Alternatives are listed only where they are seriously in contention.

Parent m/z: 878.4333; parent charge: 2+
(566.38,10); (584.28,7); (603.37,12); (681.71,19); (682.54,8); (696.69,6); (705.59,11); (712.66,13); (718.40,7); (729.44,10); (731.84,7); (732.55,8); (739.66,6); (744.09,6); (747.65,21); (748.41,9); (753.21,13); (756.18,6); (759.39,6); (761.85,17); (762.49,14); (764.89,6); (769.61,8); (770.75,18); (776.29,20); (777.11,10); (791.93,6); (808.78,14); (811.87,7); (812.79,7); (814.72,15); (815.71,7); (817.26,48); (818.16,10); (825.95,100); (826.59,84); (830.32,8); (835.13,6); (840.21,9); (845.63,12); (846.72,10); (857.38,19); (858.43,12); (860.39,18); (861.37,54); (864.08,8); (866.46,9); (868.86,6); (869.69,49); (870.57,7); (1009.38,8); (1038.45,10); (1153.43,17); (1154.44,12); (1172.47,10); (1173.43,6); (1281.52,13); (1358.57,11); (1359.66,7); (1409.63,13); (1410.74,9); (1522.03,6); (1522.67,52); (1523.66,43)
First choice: VGAGLGEYQYDKQLQS
How sure: confident
Mods: none; Molecular formula: C77H118N20O27; Share of listed intensity explained: 44%; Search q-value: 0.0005
Peak labels:
(566.38,10) [b7-18]; (584.28,7) [b7]; (603.37,12) [y5]; (681.71,19) [unassigned]; (682.54,8) [unassigned]; (696.69,6) [unassigned]; (705.59,11) [unassigned]; (712.66,13) [unassigned]; (718.40,7) [y6]; (729.44,10) [unassigned]; (731.84,7) [unassigned]; (732.55,8) [unassigned]; (739.66,6) [unassigned]; (744.09,6) [unassigned]; (747.65,21) [unassigned]; (748.41,9) [unassigned]; (753.21,13) [unassigned]; (756.18,6) [unassigned]; (759.39,6) [unassigned]; (761.85,17) [b14^2]; (762.49,14) [unassigned]; (764.89,6) [y13^2]; (769.61,8) [unassigned]; (770.75,18) [unassigned]; (776.29,20) [unassigned]; (777.11,10) [unassigned]; (791.93,6) [unassigned]; (808.78,14) [unassigned]; (811.87,7) [unassigned]; (812.79,7) [unassigned]; (814.72,15) [unassigned]; (815.71,7) [unassigned]; (817.26,48) [unassigned]; (818.16,10) [unassigned]; (825.95,100) [b15^2]; (826.59,84) [unassigned]; (830.32,8) [unassigned]; (835.13,6) [unassigned]; (840.21,9) [unassigned]; (845.63,12) [unassigned]; (846.72,10) [unassigned]; (857.38,19) [b9-18]; (858.43,12) [b9-18 13C]; (860.39,18) [unassigned]; (861.37,54) [unassigned]; (864.08,8) [unassigned]; (866.46,9) [unassigned]; (868.86,6) [unassigned]; (869.69,49) [prec-18^2]; (870.57,7) [unassigned]; (1009.38,8) [y8]; (1038.45,10) [b10]; (1153.43,17) [b11]; (1154.44,12) [b11 13C]; (1172.47,10) [y9]; (1173.43,6) [y9 13C]; (1281.52,13) [b12]; (1358.57,11) [y11]; (1359.66,7) [y11 13C]; (1409.63,13) [b13]; (1410.74,9) [b13 13C]; (1522.03,6) [unassigned]; (1522.67,52) [b14]; (1523.66,43) [b14 13C]

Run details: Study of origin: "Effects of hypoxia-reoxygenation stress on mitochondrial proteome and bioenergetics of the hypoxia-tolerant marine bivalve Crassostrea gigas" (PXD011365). Species sampled: Magallana gigas. Conditions of this sample: material: gill mitochondria. Peptides were generated by digestion with trypsin. How were the ions fragmented? By CID. Fragment m/z values are accurate only to about 0.5.